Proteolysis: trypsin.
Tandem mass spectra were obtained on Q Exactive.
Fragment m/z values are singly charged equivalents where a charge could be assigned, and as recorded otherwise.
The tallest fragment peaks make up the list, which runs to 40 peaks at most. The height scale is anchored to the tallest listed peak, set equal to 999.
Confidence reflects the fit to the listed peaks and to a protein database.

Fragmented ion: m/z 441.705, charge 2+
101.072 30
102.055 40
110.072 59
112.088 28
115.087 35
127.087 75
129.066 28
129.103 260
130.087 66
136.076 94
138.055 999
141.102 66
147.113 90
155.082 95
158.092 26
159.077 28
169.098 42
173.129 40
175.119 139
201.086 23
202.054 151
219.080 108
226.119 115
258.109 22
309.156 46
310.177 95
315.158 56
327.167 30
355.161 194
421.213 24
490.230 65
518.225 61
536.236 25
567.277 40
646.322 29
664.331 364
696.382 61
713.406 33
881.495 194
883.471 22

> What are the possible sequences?
AM[+15.9949]PGAEYK (confidence 99%)

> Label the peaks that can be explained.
{"y1 +K": 147.113, "y2 +Y": 310.177, "y5 +GAE": 567.277, "y6 +P": 664.331, "b2 +AM[+15.9949]": 219.080, "y1-H2O": 129.103, "y1-NH3": 130.087, "y3-H2O": 421.213, "y6-H2O": 646.322, "b2-CH4SO": 155.082, "b4-CH4SO": 309.156, "internal PGA": 226.119, "internal GAE": 258.109, "internal PGAE": 355.161, "internal PGAEY": 518.225, "imm E": 102.055, "imm Y": 136.076}

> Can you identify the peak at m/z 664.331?
Identity of m/z 664.331: y6 - the last 6 residues (PGAEYK), charge 1+.

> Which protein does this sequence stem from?
RRP12-like protein (RRP12, Q5JTH9), residues 1227 to 1234.